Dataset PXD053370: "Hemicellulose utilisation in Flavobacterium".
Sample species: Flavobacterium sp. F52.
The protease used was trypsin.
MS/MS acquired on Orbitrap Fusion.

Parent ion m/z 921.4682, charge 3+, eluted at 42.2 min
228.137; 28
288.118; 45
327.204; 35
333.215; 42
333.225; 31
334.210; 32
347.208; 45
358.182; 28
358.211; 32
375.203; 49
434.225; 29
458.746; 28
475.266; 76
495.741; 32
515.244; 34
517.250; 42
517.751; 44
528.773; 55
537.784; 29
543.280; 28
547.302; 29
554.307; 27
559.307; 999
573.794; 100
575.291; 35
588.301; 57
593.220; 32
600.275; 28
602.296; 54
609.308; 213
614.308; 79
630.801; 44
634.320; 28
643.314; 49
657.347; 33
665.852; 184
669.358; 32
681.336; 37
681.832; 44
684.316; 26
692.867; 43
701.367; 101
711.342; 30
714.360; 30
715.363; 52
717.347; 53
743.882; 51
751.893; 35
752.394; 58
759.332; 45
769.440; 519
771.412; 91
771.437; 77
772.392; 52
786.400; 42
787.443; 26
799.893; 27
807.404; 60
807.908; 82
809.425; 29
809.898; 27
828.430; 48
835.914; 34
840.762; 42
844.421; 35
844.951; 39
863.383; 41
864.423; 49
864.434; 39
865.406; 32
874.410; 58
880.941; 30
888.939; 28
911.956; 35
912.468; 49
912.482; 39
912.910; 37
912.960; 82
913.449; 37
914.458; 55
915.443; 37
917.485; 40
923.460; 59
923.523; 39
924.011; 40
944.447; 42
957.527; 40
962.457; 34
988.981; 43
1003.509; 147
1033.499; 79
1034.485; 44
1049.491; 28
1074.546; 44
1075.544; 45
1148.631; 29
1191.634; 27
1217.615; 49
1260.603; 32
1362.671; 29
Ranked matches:
1. GVAFGADSGTVALALATGEASM[Oxidation]PIPESVK [high, 99%]
Mods: oxidation on M22
Formula: C120H196N30O42S
Error: -0.6 ppm
Cleavages seen: 15 of 28
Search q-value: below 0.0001
Neutral mass: 2761.383 Da
Matched peaks: 333.215 y3; 559.307 y5; 769.440 y7; 458.746 y8 2+; 1003.509 y9; 1074.546 y10; 537.784 y10 2+; 602.296 y11 2+; 1260.603 y12; 630.801 y12 2+; 681.336 y13 2+; 228.137 b3; 375.203 b4; 863.383 b10; 962.457 b11; 1033.499 b12; 1217.615 b14; 528.773 y10-H2O 2+; 799.893 y16-H2O 2+; 600.275 b7-H2O; 944.447 b11-H2O; 347.208 a4; 288.118 int. TGE; 358.182 int. M[Oxidation]PI; 681.832 y13 2+ iso1; 1075.544 y10 iso1